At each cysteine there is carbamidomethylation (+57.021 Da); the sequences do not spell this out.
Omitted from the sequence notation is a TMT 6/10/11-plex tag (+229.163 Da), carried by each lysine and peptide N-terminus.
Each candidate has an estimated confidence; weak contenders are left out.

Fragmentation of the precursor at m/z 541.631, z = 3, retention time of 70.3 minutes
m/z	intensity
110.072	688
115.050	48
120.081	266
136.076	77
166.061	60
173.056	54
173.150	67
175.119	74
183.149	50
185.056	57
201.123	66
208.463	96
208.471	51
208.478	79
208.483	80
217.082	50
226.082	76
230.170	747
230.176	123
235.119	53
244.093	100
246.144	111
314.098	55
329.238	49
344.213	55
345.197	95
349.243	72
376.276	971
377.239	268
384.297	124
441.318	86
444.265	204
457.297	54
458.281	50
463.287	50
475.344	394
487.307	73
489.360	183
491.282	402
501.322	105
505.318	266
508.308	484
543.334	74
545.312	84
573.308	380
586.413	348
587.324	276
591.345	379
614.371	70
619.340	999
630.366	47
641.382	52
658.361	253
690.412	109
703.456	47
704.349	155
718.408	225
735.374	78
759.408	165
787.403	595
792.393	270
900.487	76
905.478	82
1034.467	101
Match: FNQVLGDDEK - 99%
Mods: only the fixed ones | Formula: C66[13C]8H117N15[15N]2O23 | Monoisotopic mass: 1621.8717 Da | Backbone bonds with an ion: 8 of 9 | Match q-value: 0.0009 | Taxon: Homo sapiens | Precursor neutral mass: 1621.871 Da
Identified fragments: y(1) +K (376.276) | y(2) +E (505.318) | y(4) +DD (735.374) | y(5) +G (792.393) | y(6) +L (905.478) | b(1) +F (377.239) | b(2) +N (491.282) | b(3) +Q (619.340) | b(4) +V (718.408) | y(2)-H2O (487.307) | a(1) (349.243) | a(2) (463.287) | a(3) (591.345) | a(4) (690.412) | Imm-F (120.081) | cleaved tag (230.170)

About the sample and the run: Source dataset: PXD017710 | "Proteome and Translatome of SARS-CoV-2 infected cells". Species of origin: Homo sapiens. Recorded for this sample: run type: fraction series; material: cells; fraction: 3. Proteins were cut into peptides with trypsin. Fragmentation: HCD; instrument: Q Exactive HF.